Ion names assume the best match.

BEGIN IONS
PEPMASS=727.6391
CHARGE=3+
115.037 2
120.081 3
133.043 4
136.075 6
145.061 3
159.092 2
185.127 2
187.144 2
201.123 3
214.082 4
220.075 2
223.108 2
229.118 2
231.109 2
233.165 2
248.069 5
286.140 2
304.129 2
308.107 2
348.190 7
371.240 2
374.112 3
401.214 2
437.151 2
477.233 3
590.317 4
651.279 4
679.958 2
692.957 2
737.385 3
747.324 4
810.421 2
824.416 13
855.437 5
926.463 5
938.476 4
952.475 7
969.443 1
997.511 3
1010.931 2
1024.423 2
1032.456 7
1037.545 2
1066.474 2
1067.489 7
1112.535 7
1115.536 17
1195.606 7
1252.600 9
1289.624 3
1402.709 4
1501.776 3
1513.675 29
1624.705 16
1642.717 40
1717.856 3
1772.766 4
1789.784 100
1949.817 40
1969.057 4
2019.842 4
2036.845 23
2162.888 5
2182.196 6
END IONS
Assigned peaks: 185.127 (y1+), 348.190 (y2+), 477.233 (y3+), 590.317 (y4+), 737.385 (y5+), 824.416 (y6+), 952.475 (y7+), 1115.536 (y8+), 1252.600 (y9+), 1513.675 (y11+), 1642.717 (y12+), 1789.784 (y13+), 1949.817 (y14+), 2036.845 (y15+), 145.061 (b2+), 1624.705 (y12-H2O+), 1772.766 (y13-NH3+), 214.082 (b3-H2O+), 374.112 (b4-H2O+), 220.075 (internal SC(+57.02)-CO), 248.069 (internal SC(+57.02)), 308.107 (internal C(+57.02)F), 437.151 (internal C(+57.02)FE), 120.081 (immonium F), 133.043 (immonium C(cam)), 136.075 (immonium Y)
Call: GSSC(+57.02)FEC(+57.02)THYQSFLEYR(+10.01) (firm)
Modified residues: carbamidomethylation on C4, carbamidomethylation on C7 and a heavy SILAC label on R17
Calculated mass: 2179.8967 Da
Error: -0.6 ppm
Share of listed intensity explained: 74%
Bond coverage: 14 of 16
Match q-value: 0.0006
Protein: Catechol O-methyltransferase (COMT, P21964)
Residues: 235-251
Precursor neutral mass: 2179.895 Da
Stretches of unproven order: G1-S2, C7-T8

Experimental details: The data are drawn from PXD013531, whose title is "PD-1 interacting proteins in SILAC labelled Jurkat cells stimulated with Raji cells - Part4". Organism(s): Homo sapiens. Experimental condition: strain: Jurkat T cells with heavy-labelled Raji B cells; material: PD-1-OST affinity-purified complexes from cell lysate; extract: Strep-Tactin affinity purification. The sample was digested using trypsin. Instrument | Orbitrap Fusion Lumos. Fragments with a clear isotope pattern were recalculated as singly charged ions.